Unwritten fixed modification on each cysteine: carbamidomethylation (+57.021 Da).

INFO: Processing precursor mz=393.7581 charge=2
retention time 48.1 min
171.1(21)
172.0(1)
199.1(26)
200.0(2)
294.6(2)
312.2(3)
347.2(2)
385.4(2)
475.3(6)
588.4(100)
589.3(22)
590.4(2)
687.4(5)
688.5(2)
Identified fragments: 347.2 y3 +SLK; 475.3 y4 +Q; 588.4 y5 +L; 687.4 y6 +V; 199.1 b2 +VV; 312.2 b3 +L; 171.1 a2; 589.3 y5 iso1; 688.5 y6 iso1
Best match: VVLQSLK
Reliability: confident, 99%
PTMs: none | Calculated monoisotopic mass: 785.5011 Da | Precursor error: +0.7 ppm | Bond coverage: 4 of 6 | Source protein: Peptide/nickel transport system substrate-binding protein (HNR31_003217, A0A7W0C114) | Protein positions: 284-290 | Organism: Thermaerobacillus caldiproteolyticus

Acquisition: The sample derives from Thermaerobacillus caldiproteolyticus. Sample conditions: strain: 1A02591; material: culture supernatant (secretome); medium: casein medium (0.3% casein, 0.2% yeast extract, artificial seawater, pH 7.5); time: 12 h growth at 55°C; extract: TCA/acetone precipitated proteins, trypsin digest; genome: JAEILW000000000. Peptides were generated by digestion with trypsin. Setup: LTQ Orbitrap Elite, CID. MS2 resolution: low (0.5 m/z tolerance).